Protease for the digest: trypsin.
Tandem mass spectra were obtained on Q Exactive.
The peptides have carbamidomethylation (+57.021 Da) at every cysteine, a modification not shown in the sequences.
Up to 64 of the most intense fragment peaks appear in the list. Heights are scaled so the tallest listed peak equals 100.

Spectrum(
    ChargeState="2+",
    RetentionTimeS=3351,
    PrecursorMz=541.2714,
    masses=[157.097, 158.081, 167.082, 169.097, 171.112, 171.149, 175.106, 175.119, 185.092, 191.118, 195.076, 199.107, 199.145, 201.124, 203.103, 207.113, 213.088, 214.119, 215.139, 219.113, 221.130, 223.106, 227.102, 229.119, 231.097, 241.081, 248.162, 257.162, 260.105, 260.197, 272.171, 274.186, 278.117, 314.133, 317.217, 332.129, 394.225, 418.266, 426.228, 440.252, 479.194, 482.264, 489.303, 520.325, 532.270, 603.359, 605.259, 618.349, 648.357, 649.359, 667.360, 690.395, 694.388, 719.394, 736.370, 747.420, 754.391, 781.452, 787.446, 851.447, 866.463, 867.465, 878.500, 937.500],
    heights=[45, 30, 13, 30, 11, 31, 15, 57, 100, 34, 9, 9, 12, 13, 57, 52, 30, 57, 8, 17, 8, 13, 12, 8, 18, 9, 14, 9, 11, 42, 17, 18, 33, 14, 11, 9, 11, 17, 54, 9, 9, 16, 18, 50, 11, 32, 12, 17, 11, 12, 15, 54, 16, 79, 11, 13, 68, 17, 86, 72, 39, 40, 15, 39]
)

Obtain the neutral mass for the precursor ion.
With 1.00728 as the proton mass, (m/z − 1.00728) × 2 = 1080.528 Da.

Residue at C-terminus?
Arginine (R).

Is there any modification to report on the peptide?
Yes, the following: oxidation on M5.

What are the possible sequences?
ETPSM(+15.99)FVVR
Estimated confidence: 99%

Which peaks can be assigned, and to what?
787.446 [y7-CH4SO]; 851.447 [y7]; 754.391 [y6]; 203.103 [a2]; 175.119 [y1]; 426.228 [y7^2+]; 690.395 [y6-CH4SO]; 520.325 [y4]; 603.359 [y5-CH4SO]; 213.088 [b2-H2O]; 274.186 [y2]; 231.097 [b2]; 667.360 [y5]; 532.270 [precursor-H2O^2+]; 394.225 [y7-CH4SO^2+]; 257.162 [y2-NH3]; 332.129 [internal-PSM(+15.99)]; 479.194 [internal-PSM(+15.99)F]

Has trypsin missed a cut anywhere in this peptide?
No.

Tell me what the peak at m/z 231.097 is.
m/z 231.097 is assigned as b2, that is, the first 2 residues (ET), charge 1+.

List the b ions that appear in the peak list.
b2.

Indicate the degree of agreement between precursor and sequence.
That is an error of +0.8 ppm, since the calculated m/z is 541.2710.